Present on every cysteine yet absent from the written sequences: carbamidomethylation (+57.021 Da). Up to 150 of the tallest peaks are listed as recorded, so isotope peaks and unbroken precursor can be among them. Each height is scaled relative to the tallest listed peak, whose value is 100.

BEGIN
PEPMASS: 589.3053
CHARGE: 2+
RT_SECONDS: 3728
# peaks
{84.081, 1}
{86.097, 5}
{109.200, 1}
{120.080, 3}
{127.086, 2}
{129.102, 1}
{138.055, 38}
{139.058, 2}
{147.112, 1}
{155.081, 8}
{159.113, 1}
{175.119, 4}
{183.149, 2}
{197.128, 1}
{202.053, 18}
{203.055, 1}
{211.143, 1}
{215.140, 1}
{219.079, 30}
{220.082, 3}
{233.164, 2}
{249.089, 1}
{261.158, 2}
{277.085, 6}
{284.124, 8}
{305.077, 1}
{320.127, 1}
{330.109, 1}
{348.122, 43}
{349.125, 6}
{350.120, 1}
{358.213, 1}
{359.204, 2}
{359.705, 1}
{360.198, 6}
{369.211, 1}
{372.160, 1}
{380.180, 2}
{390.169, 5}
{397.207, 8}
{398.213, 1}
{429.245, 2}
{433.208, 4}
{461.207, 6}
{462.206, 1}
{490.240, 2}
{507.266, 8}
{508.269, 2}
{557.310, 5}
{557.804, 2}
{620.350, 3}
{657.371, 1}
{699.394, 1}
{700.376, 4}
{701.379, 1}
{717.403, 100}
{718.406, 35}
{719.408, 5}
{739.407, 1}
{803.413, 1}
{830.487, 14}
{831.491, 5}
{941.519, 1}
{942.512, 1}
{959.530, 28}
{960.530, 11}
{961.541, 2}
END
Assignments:
m/z 175.12: y1 +R
m/z 360.20: y3 +GQ
m/z 507.27: y4 +F
m/z 620.35: y5 +I
m/z 717.40: y6 +P
m/z 359.20: y6 2+
m/z 830.49: y7 +L
m/z 959.53: y8 +E
m/z 219.08: b2 +AM(ox)
m/z 348.12: b3 +E
m/z 461.21: b4 +L
m/z 490.24: y4-NH3
m/z 700.38: y6-NH3
m/z 941.52: y8-H2O
m/z 155.08: b2-CH4SO
m/z 284.12: b3-CH4SO
m/z 330.11: b3-H2O
m/z 397.21: b4-CH4SO
m/z 320.13: a3
m/z 433.21: a4
m/z 557.31: prec-CH4SO 2+
m/z 183.15: int LP-CO
m/z 211.14: int LP
m/z 233.16: int IF-CO
m/z 249.09: int M(ox)E-CO
m/z 261.16: int IF
m/z 277.09: int M(ox)E
m/z 358.21: int PIF
m/z 372.16: int M(ox)EL-H2O
m/z 390.17: int M(ox)EL
m/z 86.10: Imm-L/I
m/z 120.08: Imm-F
m/z 220.08: b2 iso1
m/z 349.13: b3 iso1
m/z 359.71: y6 2+ iso1
m/z 398.21: b4-CH4SO iso1
m/z 462.21: b4 iso1
m/z 508.27: y4 iso1
m/z 701.38: y6-NH3 iso1
m/z 718.41: y6 iso1
m/z 719.41: y6 iso2
m/z 831.49: y7 iso1
m/z 960.53: y8 iso1
m/z 961.54: y8 iso2
Hits:
  AM(ox)ELPIFGQR (near certain)
PTMs: oxidation on M2
Molecular formula: C52H84N14O15S
Error: -0.1 ppm
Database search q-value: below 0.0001
Measured neutral mass: 1176.596 Da
Residues whose order the peaks leave open: A1-M2, G8-Q9

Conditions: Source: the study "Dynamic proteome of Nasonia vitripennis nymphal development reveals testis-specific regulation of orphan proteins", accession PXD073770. The specimen is from Nasonia vitripennis. The peptides come from proteins digested with trypsin. Source instrument: Q Exactive HF.